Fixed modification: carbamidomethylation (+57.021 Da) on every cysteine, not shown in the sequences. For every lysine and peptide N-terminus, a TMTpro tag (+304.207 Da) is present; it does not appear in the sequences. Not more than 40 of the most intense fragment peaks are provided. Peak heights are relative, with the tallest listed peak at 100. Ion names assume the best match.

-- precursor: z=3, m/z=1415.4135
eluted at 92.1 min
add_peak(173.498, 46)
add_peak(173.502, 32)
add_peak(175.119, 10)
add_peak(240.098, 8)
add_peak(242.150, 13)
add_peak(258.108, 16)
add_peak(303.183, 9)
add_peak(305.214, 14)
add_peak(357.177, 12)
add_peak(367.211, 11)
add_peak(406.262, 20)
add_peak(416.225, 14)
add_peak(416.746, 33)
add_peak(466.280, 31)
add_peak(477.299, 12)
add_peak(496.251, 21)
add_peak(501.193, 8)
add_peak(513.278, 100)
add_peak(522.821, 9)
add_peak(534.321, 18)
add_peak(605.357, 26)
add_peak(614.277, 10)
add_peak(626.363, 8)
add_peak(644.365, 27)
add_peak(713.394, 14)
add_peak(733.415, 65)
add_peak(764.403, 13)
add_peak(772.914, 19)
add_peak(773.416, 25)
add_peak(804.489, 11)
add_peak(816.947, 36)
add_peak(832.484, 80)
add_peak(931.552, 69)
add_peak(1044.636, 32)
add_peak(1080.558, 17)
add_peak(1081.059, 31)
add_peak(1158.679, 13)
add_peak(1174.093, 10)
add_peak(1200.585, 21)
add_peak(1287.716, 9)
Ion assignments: [(175.12, "y1"), (416.23, "y4"), (513.28, "y5"), (626.36, "y6"), (713.39, "y7"), (1200.59, "y12"), (816.95, "y13++"), (1080.56, "y18++"), (406.26, "b1"), (477.30, "b2"), (534.32, "b3"), (605.36, "b4"), (733.42, "b5"), (832.48, "b6"), (931.55, "b7"), (1044.64, "b8"), (1158.68, "b9"), (1287.72, "b10"), (496.25, "y5-NH3"), (804.49, "a6"), (240.10, "int. EQ-H2O"), (242.15, "int. LQ"), (258.11, "int. EQ"), (357.18, "int. LNE"), (501.19, "int. NEQE"), (305.21, "intact tag"), (1081.06, "y18++ isotope")]
Candidates: {"TAGAQVVLNEQELQLWPSDLDKPSSSESLPPGSR": 0.99}
Modifications: only the fixed ones | Elemental formula: C173[13C]14H301N45[15N]4O62 | Calculated mass: 4243.2258 Da | Share of listed intensity explained: 72% | Source protein: 2',3'-cyclic-nucleotide 3'-phosphodiesterase (Cnp, P13233) | Precursor neutral mass: 4243.219 Da

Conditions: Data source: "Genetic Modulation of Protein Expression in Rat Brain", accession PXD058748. Sample: Rattus norvegicus. Protease for the digest: trypsin. Fragmentation was carried out by HCD, with Orbitrap Fusion as the instrument.